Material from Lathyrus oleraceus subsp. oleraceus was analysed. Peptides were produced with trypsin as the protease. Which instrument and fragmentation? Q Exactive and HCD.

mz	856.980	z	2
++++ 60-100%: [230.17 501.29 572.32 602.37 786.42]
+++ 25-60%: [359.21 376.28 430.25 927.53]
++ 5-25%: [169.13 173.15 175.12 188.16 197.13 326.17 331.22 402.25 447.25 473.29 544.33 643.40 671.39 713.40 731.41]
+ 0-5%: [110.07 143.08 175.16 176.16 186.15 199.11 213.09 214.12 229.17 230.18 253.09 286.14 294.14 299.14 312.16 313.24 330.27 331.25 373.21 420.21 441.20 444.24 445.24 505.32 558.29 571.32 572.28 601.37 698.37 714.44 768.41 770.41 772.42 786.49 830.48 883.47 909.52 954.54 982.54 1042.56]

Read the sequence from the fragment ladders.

The precursor appears at m/z 856.980 with charge 2+; its neutral mass is 1711.945 Da.

For the y series, read from the C-terminus and start from water plus a proton (19.018):
y1 376.28: +357.26 = K(+229.16)
y2 505.32: +129.04 = E
y3 602.37: +97.05 = P
y4 731.41: +129.04 = E
y5 830.48: +99.07 = V
y6 927.53: +97.05 = P
y7 1042.56: +115.03 = D
Subtracting the last y ion from MH+: 670.39 = unidentified residues

Here is the b series, read from the N-terminus and starting from a proton (1.007):
b1 359.21: +358.20 = E with the terminal +229.16
b2 430.25: +71.04 = A
b3 501.29: +71.04 = A
b4 572.32: +71.03 = A
b5 671.39: +99.07 = V
b6 786.42: +115.03 = D
b7 883.47: +97.05 = P
b8 982.54: +99.07 = V

The sequence assigned to this spectrum is [TMT6plex]-EAAAVDPVEPEK[TMT6plex], and its computed mass is 1711.940 Da.

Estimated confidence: 99%
Identified fragments: {"y(1)": 376.28, "y(2)": 505.32, "y(3)": 602.37, "y(4)": 731.41, "y(5)": 830.48, "y(6)": 927.53, "y(7)": 1042.56, "y(8)++": 571.32, "b(1)": 359.21, "b(2)": 430.25, "b(3)": 501.29, "b(4)": 572.32, "b(5)": 671.39, "b(6)": 786.42, "b(7)": 883.47, "b(8)": 982.54, "y(4)-H2O": 713.40, "y(6)-H2O": 909.52, "b(6)-H2O": 768.41, "a(1)": 331.22, "a(2)": 402.25, "a(3)": 473.29, "a(4)": 544.33, "a(5)": 643.40, "a(8)": 954.54, "int AA": 143.08, "int PV-CO": 169.13, "int PV": 197.13, "int DP": 213.09, "int AAA": 214.12, "int AVD": 286.14, "int VDP": 312.16, "int PVE": 326.17, "int DPVE": 441.20, "whole tag": 230.17}